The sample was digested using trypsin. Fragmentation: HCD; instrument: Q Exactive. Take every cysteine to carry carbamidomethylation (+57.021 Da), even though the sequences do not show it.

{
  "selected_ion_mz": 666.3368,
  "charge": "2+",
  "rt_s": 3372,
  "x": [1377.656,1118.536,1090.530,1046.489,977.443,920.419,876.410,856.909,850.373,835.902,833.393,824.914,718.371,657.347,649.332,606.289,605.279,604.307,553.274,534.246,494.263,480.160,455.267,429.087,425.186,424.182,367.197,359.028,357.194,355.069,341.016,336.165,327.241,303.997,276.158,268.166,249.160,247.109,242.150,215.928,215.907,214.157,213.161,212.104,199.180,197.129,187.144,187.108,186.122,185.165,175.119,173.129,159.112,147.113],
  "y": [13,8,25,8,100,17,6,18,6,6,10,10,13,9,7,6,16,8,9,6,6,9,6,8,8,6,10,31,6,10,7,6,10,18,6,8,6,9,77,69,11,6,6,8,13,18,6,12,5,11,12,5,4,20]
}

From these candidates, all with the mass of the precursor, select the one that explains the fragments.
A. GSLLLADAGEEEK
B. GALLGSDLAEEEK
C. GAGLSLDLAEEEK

B
For the b and y ions, the match counts are 3 for A, 10 for B and 6 for C.

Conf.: secure
Peak annotations:
977.443 y9
242.150 b3
1090.530 y10
147.113 y1
920.419 y8
605.279 y5
718.371 y6
833.393 y7
276.158 y2
214.157 a3
534.246 y4